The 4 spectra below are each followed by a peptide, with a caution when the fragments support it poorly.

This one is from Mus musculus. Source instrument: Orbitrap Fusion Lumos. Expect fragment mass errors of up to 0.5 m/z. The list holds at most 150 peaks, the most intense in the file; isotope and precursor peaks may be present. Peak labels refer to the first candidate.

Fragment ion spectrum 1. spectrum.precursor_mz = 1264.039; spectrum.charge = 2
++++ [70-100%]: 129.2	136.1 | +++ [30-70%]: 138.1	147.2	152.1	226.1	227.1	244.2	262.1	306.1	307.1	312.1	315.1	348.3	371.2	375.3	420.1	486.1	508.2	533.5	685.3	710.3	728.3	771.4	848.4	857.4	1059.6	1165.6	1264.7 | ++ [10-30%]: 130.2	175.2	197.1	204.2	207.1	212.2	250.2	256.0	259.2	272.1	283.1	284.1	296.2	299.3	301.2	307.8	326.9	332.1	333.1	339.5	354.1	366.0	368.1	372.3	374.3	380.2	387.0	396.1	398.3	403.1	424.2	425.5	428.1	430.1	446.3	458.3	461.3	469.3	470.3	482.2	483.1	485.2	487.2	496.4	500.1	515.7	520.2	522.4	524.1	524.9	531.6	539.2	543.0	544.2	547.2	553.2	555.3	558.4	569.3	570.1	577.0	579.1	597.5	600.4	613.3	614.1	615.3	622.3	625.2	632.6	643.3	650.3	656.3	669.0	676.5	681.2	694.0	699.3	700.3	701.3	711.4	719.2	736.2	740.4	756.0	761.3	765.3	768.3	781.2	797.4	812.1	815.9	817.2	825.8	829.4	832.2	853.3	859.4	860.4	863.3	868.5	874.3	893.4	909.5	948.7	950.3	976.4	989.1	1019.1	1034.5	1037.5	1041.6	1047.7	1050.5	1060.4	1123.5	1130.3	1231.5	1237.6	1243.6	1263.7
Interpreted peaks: 129.2: y1-H2O; 147.2: y1; 226.1: b3-H2O; 244.2: b3; 262.1: y2; 315.1: b4; 354.1: b5-H2O; 375.3: y3; 469.3: b6-H2O; 487.2: b6; 615.3: b7; 710.3: b8-H2O; 728.3: b8; 761.3: y6; 848.4: y7; 857.4: b9; 1041.6: y9-H2O; 1059.6: y9; 1060.4: y9 iso1; 1243.6: y11-H2O
Sequence: GDAAGDKLELS(ph)EDSPNSEQELDK, about even; else GDAAGDKLELSEDS(ph)PNSEQELDK, about even

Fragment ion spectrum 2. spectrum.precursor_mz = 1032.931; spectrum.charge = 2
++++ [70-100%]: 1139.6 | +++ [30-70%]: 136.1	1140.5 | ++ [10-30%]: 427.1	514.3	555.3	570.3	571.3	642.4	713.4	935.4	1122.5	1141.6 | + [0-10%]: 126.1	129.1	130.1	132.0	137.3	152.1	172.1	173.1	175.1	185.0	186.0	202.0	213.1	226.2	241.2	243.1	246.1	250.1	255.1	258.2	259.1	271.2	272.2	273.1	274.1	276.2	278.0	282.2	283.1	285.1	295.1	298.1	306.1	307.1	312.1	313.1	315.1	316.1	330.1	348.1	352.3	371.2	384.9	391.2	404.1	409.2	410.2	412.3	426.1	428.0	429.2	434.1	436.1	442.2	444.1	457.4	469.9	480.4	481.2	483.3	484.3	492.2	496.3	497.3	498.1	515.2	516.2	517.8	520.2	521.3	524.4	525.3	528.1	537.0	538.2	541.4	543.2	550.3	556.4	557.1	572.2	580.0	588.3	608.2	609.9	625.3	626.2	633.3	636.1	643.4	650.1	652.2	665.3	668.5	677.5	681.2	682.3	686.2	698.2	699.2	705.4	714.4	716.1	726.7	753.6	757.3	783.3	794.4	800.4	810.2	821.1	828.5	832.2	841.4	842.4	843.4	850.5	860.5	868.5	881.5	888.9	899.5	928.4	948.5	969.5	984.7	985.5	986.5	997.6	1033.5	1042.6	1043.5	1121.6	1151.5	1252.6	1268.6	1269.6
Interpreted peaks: 175.1: y1; 246.1: a2; 255.1: y2-NH3; 272.2: y2; 274.1: b2; 313.1: b3-H2O; 496.3: y5-H2O; 498.1: b4; 514.3: y5; 515.2: y5 iso1; 555.3: b5; 556.4: b5 iso1; 570.3: y13++; 571.3: y6; 572.2: y6 iso1; 625.3: y7-NH3; 642.4: y7; 643.4: y7 iso1; 699.2: b8-H3PO4; 713.4: y8; 714.4: y8 iso1; 828.5: b9-H3PO4; 841.4: y9; 842.4: y9 iso1; 928.4: y10; 985.5: y11; 986.5: y11 iso1; 1042.6: y12; 1121.6: y13-H2O; 1122.5: y13-NH3; 1139.6: y13; 1140.5: y13 iso1; 1268.6: y14; 1269.6: y14 iso1
Sequence: SWGS(ph)GGGQEPGGSQAAGGGQPR, more likely than not; else S(ph)WGSGGGQEPGGSQAAGGGQPR, less likely

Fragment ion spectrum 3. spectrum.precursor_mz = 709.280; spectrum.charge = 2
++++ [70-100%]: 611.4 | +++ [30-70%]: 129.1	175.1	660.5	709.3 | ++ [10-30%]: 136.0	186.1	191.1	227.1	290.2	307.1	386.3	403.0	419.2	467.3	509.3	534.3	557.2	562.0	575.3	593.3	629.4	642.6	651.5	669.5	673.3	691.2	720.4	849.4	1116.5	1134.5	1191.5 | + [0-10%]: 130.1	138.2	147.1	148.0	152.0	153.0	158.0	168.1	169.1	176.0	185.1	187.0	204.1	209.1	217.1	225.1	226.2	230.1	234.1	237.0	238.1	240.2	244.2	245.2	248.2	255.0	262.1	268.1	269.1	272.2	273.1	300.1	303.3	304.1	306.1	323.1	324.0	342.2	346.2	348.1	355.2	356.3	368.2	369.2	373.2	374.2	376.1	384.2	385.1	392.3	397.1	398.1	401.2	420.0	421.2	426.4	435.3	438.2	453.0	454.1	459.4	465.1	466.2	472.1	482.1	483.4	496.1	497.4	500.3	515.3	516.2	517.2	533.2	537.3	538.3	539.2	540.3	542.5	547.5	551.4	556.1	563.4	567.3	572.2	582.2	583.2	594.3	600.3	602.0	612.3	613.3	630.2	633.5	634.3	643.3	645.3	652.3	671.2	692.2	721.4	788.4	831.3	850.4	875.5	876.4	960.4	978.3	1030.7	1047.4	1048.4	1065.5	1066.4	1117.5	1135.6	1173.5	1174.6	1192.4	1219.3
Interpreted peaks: 168.1: b2-H2O; 169.1: b2-NH3; 175.1: y1; 186.1: b2; 272.2: y2-H2O; 290.2: y2; 342.2: b4-H3PO4; 401.2: y3-H2O; 419.2: y3; 420.0: y3 iso1; 517.2: y4-NH3; 534.3: y4; 600.3: b6-H3PO4; 660.5: prec-H3PO4++; 720.4: y6; 721.4: y6 iso1; 831.3: y7-H2O; 849.4: y7; 850.4: y7 iso1; 960.4: y8-H2O; 978.3: y8; 1065.5: y9; 1066.4: y9 iso1; 1134.5: y10-H3PO4; 1135.6: y10-H3PO4 iso1; 1191.5: y11-H3PO4; 1192.4: y11-H3PO4 iso1
Sequence: KGS(ph)SEESVDEDR, highly likely; else KGSS(ph)EESVDEDR, less likely
Intensity explained: 24%

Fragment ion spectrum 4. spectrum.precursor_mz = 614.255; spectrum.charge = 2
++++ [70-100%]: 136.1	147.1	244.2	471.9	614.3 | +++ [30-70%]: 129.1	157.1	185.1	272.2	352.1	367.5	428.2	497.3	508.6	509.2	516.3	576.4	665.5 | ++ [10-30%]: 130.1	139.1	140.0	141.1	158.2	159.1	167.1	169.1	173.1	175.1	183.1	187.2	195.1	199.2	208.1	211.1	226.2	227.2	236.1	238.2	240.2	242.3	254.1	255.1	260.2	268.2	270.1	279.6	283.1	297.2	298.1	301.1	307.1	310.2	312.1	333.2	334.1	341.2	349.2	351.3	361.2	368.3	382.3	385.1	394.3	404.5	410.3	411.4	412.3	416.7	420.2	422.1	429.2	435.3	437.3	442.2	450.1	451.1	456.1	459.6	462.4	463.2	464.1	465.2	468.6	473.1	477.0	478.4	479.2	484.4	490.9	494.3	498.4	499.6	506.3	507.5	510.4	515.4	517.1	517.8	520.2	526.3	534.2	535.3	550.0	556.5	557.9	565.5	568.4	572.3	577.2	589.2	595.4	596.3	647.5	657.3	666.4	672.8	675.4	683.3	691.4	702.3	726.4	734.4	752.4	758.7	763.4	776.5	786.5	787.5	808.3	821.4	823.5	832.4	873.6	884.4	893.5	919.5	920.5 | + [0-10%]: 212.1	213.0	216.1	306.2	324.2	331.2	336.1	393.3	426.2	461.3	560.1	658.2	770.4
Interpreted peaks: 129.1: y1-H2O; 147.1: y1; 183.1: a2; 211.1: b2; 244.2: y2; 270.1: a3; 298.1: b3; 331.2: y3; 428.2: y4; 429.2: y4 iso1; 465.2: b4; 497.3: y5-H3PO4; 509.2: y9++; 568.4: y6-H3PO4; 595.4: y5; 665.5: y7-H3PO4; 702.3: b7-H3PO4; 763.4: y7; 832.4: y8-H3PO4; 919.5: y9-H3PO4; 920.5: y9-H3PO4 iso1
Sequence: LPSS(ph)PAS(ph)PSPK, highly likely; else LPS(ph)SPAS(ph)PSPK, less likely
Intensity explained: 21%